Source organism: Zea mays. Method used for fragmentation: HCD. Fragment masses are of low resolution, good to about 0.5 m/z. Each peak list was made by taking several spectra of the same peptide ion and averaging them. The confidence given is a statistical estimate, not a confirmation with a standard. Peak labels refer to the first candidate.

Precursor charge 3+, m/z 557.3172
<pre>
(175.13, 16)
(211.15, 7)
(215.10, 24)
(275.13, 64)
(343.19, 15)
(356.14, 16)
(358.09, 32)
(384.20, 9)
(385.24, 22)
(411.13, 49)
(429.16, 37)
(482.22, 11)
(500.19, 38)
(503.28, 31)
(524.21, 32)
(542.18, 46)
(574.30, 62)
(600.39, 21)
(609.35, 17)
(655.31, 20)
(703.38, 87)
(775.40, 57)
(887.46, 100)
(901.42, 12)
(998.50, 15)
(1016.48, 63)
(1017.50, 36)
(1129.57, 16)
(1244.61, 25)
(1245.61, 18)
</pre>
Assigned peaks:
275.13,y2 +KK
503.28,y4 +DI
574.30,y5 +A
703.38,y6 +E
887.46,y8 +LA
1016.48,y9 +E
1129.57,y10 +L
1244.61,y11 +D
998.50,y9-H2O
524.21,b5-NH3
1017.50,y9 iso1
1245.61,y11 iso1
Candidate: IQLADLELAEADIKK - 0.99
Mods: none
Theoretical neutral mass: 1668.9298 Da
Matched intensity: 55%
Bond coverage: 8 of 14